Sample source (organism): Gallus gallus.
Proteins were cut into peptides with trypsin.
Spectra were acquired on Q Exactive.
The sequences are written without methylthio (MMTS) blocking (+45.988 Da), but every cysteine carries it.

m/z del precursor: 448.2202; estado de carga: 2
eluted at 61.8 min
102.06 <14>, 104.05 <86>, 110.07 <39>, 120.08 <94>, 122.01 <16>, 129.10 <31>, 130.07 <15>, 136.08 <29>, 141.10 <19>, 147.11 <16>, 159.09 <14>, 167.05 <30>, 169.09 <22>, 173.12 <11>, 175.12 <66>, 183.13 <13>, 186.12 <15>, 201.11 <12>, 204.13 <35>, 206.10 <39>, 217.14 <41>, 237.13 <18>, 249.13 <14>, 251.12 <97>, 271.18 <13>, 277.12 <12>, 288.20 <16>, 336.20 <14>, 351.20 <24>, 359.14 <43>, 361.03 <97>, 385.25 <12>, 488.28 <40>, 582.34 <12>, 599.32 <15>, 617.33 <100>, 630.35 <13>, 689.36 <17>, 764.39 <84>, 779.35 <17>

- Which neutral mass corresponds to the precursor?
  Take the m/z, subtract 1.00728, multiply what remains by 2, and you get 894.426 Da.

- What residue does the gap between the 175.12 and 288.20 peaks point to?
  The gap comes to 113.08. The residue that fits is leucine or isoleucine (L/I), residue mass 113.08.

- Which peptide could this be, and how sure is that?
  MFEEALR (prob. 99%)

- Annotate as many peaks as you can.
  E immonium (102.06); M immonium (104.05); F immonium (120.08); y1 (175.12); a2 (251.12); y2-NH3 (271.18); internal FE (277.12); y2 (288.20); y4 (488.28); y5-H2O (599.32); y5 (617.33); y6 (764.39)

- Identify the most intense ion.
  Peak m/z 617.33 -> y5: the last 5 residues (EEALR), charge 1+.

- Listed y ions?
  y1, y2, y4, y5 and y6.

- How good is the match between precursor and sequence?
  The calculated m/z equals 448.2207; accordingly, the error equals -1.2 ppm.